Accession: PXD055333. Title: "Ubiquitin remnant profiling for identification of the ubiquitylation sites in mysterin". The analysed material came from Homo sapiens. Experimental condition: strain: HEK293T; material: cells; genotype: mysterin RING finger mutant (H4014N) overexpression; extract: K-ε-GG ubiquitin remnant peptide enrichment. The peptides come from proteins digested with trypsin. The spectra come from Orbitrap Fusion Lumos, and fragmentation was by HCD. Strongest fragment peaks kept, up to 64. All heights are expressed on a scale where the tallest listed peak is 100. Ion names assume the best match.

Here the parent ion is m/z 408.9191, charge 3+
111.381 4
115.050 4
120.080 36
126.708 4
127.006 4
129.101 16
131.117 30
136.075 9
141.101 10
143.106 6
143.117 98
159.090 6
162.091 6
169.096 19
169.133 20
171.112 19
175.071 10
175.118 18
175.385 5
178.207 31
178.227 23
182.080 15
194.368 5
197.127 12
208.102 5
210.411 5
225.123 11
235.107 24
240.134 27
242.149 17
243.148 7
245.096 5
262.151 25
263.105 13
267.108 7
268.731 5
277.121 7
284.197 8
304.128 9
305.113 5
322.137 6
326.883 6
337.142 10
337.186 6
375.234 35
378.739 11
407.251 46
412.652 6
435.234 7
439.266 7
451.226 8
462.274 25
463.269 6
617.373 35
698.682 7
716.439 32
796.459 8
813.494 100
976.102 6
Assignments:
- y1, 175.118
- y2, 262.151
- y3, 375.234
- y4, 617.373
- y5, 716.439
- y6, 813.494
- y6^2+, 407.251
- b2, 171.112
- b3, 284.197
- y6-17, 796.459
- y7-18^2+, 462.274
- a2, 143.117
- internal-PV-28, 169.133
- internal-PV, 197.127
- internal-LQ, 242.149
- internal-PVK[GG], 439.266
Leading candidate: GLLQPVK[GG]LSR [99%]
Bond coverage: 8 of 9
From protein: Nucleolar protein 6 (NOL6, Q9H6R4)
Position in protein: 48-57
Protein's organism: Homo sapiens
Observed mass: 1223.735 Da
Order not shown by the fragments: G1-L2